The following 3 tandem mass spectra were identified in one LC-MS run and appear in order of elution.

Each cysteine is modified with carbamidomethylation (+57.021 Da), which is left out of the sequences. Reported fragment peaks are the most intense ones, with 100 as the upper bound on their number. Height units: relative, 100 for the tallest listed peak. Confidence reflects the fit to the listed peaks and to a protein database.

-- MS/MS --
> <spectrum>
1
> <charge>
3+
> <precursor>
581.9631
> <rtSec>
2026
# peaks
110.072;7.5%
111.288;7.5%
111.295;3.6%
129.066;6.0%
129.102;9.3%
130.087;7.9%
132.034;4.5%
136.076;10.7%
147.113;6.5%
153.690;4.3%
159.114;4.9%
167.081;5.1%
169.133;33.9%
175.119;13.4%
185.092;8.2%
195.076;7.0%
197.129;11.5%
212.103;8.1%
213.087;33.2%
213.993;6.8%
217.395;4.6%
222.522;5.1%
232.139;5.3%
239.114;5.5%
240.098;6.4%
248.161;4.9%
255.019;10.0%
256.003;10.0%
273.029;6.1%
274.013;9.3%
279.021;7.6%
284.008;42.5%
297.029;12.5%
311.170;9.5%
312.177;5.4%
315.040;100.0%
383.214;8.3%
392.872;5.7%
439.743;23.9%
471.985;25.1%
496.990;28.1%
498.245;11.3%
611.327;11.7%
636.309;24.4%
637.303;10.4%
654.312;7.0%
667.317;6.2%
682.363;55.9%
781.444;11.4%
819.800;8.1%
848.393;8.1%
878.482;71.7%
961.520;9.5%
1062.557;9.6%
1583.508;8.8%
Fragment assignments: 175.119 y1 | 312.177 y2 | 383.214 y3 | 498.245 y4 | 611.327 y5 | 682.363 y6 | 878.482 y8 | 439.743 y8++ | 654.312 b6 | 239.114 b2-H2O | 240.098 b2-NH3 | 636.309 b6-H2O | 848.393 b8-H2O | 311.170 internal PVN | 110.072 immonium H
Peptide: QQSPVNPDPVALDAHR
ID confidence: 0.99
PTMs: none | Monoisotopic mass: 1742.8700 Da | Precursor neutral mass: 1742.867 Da | Order not fixed by the main ion series: Q1-N6, P7-D8, P9-V10

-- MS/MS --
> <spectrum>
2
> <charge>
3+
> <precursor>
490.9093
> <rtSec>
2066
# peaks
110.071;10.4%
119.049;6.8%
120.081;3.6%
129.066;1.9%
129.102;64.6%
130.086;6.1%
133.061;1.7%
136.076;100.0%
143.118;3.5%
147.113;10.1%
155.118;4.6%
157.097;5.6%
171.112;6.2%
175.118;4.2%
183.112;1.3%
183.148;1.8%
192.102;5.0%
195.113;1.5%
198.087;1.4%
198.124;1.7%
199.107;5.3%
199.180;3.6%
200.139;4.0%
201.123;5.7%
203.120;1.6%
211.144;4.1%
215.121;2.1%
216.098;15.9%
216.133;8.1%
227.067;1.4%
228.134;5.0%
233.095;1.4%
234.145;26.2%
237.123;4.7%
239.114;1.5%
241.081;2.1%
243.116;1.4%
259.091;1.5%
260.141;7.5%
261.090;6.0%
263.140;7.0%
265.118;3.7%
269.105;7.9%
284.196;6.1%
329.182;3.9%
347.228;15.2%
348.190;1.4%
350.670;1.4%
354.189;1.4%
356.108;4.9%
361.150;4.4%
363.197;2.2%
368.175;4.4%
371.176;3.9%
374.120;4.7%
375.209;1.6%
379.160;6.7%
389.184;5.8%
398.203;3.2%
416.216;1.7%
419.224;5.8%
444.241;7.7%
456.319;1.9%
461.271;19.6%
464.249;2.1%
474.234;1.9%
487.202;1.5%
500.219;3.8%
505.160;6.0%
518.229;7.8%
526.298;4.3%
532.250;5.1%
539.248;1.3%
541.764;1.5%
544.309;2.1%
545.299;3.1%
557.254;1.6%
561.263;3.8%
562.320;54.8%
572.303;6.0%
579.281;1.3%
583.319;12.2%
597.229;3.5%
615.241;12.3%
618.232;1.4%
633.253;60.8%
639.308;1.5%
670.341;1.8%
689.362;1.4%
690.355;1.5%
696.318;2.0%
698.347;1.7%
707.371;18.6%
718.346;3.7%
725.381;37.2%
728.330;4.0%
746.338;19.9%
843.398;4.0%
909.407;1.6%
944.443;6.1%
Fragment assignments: 147.113 y1 | 234.145 y2 | 347.228 y3 | 461.271 y4 | 562.320 y5 | 725.381 y6 | 363.197 y6++ | 260.141 b2 | 389.184 b3 | 518.229 b4 | 633.253 b5 | 746.338 b6 | 909.407 b7 | 129.102 y1-H2O | 130.086 y1-NH3 | 216.133 y2-H2O | 444.241 y4-NH3 | 544.309 y5-H2O | 545.299 y5-NH3 | 707.371 y6-H2O | 354.189 y6-H2O++ | 243.116 b2-NH3 | 371.176 b3-H2O | 500.219 b4-H2O | 615.241 b5-H2O | 728.330 b6-H2O | 718.346 a6 | 183.112 internal LS-H2O | 198.087 internal TN-H2O | 200.139 internal NL-CO | 201.123 internal LS | 216.098 internal TN | 228.134 internal NL | 233.095 internal ME-CO | 237.123 internal YT-CO | 241.081 internal EE-H2O | 259.091 internal EE | 261.090 internal ME | 265.118 internal YT | 329.182 internal TNL | 356.108 internal EED-H2O | 361.150 internal YTN-H2O | 374.120 internal EED | 379.160 internal YTN | 416.216 internal TNLS | 487.202 internal EEDI | 505.160 internal MEED | 136.076 immonium Y
Peptide: KMEEDIYTNLSK
ID confidence: 0.99
PTMs: none | Monoisotopic mass: 1469.7072 Da | Precursor neutral mass: 1469.706 Da | Order not fixed by the main ion series: K1-M2

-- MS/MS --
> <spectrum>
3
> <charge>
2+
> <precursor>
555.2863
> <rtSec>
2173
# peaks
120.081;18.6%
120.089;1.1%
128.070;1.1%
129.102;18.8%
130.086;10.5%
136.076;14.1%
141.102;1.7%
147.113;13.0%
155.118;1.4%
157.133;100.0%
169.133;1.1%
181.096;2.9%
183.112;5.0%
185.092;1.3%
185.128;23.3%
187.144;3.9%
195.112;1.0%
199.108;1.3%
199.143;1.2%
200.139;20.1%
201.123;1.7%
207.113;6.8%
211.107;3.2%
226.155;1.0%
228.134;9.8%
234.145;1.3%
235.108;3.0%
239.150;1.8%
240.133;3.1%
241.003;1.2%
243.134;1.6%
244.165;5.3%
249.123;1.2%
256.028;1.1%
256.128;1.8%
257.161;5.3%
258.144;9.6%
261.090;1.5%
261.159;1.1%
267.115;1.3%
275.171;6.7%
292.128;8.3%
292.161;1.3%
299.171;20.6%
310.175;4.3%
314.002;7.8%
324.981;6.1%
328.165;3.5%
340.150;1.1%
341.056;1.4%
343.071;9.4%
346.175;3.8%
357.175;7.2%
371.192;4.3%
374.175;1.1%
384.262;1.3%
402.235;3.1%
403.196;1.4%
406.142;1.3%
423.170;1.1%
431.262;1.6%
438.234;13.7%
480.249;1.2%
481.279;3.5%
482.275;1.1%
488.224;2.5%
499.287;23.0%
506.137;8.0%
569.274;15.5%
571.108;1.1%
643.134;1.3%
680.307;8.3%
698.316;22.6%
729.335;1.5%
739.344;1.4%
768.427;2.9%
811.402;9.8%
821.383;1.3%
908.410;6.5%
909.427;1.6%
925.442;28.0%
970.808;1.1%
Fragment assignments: 147.113 y1 | 275.171 y2 | 438.234 y3 | 569.274 y4 | 698.316 y5 | 811.402 y6 | 925.442 y7 | 185.128 b2 | 299.171 b3 | 129.102 y1-H2O | 130.086 y1-NH3 | 257.161 y2-H2O | 258.144 y2-NH3 | 680.307 y5-H2O | 908.410 y7-NH3 | 157.133 a2 | 200.139 internal IN-CO | 228.134 internal IN | 243.134 internal IE | 261.090 internal EM | 292.128 internal YQ | 357.175 internal NIE | 374.175 internal IEM | 423.170 internal MYQ | 136.076 immonium Y
Peptide: AINIEMYQK
ID confidence: 0.99
PTMs: none | Monoisotopic mass: 1108.5587 Da | Precursor neutral mass: 1108.558 Da | Order not fixed by the main ion series: A1-I2

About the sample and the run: The sample material stems from Homo sapiens. Proteins were subjected to digestion with trypsin. Frag. method: HCD.